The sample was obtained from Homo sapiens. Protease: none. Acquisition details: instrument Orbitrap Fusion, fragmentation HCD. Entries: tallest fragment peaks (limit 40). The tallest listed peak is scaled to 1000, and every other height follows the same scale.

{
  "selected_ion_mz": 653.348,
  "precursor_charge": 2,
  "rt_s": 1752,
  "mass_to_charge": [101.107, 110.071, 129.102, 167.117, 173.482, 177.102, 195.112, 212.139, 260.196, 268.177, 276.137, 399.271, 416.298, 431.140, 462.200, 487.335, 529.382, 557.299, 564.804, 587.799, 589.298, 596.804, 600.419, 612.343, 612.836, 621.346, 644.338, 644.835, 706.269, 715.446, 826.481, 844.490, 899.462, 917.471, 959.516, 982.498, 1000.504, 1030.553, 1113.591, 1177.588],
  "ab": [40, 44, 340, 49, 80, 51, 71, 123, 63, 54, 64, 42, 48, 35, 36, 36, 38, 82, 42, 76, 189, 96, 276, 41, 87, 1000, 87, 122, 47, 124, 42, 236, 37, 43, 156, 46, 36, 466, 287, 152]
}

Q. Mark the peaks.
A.
  260.196 y2 +KI
  416.298 y3 +R
  529.382 y4 +L
  600.419 y5 +A
  715.446 y6 +D
  844.490 y7 +E
  959.516 y8 +D
  1030.553 y9 +A
  1177.588 y10 +M(ox)
  589.298 y10++
  276.137 b2 +KM(ox)
  462.200 b4 +AD
  706.269 b6 +ED
  587.799 b10++
  399.271 y3-NH3
  826.481 y7-H2O
  1113.591 y10-CH4SO
  557.299 y10-CH4SO++
  212.139 b2-CH4SO
  982.498 b9-CH4SO
  101.107 a1
  621.346 parent-CH4SO++
  644.338 parent-H2O++
  644.835 parent-NH3++
  431.140 internal-ADED

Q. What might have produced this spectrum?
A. KM(ox)ADEDALRKI
Confidence: 0.99